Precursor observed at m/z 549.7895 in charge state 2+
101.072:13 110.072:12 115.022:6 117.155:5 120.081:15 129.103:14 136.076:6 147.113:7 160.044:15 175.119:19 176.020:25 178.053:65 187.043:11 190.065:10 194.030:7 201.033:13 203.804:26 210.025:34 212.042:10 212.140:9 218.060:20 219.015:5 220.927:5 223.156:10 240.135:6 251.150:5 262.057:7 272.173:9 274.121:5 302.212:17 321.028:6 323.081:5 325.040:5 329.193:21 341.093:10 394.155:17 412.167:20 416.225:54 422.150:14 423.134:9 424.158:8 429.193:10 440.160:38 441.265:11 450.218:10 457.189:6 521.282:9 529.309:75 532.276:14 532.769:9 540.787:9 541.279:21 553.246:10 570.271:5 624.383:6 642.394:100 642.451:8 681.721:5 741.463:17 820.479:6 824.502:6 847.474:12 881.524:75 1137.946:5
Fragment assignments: y1 = 175.119, y2 = 272.173, y3 = 329.193, y4 = 416.225, y5 = 529.309, y6 = 642.394, y7 = 741.463, y8 = 824.502, y9 = 881.524, y9++ = 441.265, y10++ = 521.282, b2 = 218.060, b5 = 457.189, b6 = 570.271, y6-H2O = 624.383, a2 = 190.065, a5 = 429.193, precursor-H2O++ = 540.787, precursor-NH3++ = 541.279, int(GT(-h2o)V) = 240.135
Match: GC(cam)GT(-h2o)VLLSGPR - 90%
Modifications: carbamidomethylation on C2 and dehydration on T4 | Calculated monoisotopic mass: 1097.5652 Da | Precursor error: -0.7 ppm | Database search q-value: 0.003 | Species: Homo sapiens | Precursor neutral mass: 1097.564 Da | Order taken from the database: none

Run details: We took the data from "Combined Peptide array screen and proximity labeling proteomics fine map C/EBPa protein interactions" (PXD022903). The sample was taken from Homo sapiens. Recorded for this sample: strain: NB4; material: cells; genotype: BirA* ligase only (control); extract: neutravidin pulldown of biotinylated proteins; method: BioID, label-free DDA, Q Exactive HF-X. The digestion used trypsin. The data were collected using HCD fragmentation.